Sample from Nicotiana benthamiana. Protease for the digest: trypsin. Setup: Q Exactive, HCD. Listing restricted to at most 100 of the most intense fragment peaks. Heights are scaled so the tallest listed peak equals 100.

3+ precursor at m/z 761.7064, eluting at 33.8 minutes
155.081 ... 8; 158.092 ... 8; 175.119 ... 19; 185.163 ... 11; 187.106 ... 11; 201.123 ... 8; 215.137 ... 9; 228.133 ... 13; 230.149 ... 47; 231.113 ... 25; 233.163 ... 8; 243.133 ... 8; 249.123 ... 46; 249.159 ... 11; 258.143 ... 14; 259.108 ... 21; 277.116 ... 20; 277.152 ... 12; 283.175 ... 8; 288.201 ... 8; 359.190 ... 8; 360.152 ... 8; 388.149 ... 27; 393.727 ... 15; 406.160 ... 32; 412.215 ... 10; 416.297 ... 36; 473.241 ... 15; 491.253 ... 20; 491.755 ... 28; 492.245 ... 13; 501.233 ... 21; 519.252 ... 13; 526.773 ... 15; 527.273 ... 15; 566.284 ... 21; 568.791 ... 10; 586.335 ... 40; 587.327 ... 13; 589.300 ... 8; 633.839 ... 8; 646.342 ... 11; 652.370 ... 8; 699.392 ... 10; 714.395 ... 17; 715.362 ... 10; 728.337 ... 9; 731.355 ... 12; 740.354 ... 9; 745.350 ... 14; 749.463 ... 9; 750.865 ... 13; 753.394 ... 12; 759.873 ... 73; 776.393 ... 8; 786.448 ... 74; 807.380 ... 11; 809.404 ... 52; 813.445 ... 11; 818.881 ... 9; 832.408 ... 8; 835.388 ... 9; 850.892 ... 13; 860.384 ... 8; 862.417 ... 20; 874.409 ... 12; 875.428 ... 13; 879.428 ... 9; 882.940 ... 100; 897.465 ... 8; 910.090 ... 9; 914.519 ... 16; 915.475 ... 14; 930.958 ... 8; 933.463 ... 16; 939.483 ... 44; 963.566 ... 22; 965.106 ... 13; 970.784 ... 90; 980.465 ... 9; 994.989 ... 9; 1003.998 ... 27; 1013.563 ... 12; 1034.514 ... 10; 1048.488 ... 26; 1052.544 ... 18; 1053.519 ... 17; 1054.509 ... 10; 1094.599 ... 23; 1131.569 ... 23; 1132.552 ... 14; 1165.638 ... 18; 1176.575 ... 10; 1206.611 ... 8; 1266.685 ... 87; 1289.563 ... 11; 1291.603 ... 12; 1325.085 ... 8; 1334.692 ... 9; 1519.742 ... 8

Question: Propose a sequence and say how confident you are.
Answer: EFEIFVGGLDKDATDDDLRK [confident]

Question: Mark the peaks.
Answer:
ion	m/z
y16 2+	882.940
y14 2+	759.873
y15 2+	809.404
a2	249.123
y17 2+	939.483
y3	416.297
b3	406.160
b3-H2O	388.149
y18 2+	1003.998
y9	1048.488
b2-H2O	259.108
b4-H2O	501.233
y7	862.417
b2	277.116
y8	933.463
internal-GGL	228.133
y14-H2O 2+	750.865
b4	519.252
y13 2+	731.355
y11	1291.603
y5	646.342
y10	1176.575
y18-H2O 2+	994.989
b8	879.428
y17-NH3 2+	930.958

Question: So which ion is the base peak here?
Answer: Ion: y16 2+. m/z: 882.940. Corresponds to the last 16 residues (FVGGLDKDATDDDLRK), charge 2+.

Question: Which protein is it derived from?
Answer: Heterogeneous nuclear ribonucleoprotein R-like isoform X1 (LOC104231744, A0A1U7X9H0, Nicotiana sylvestris), residues 207 to 226; it is shared, with other genes numbering 2.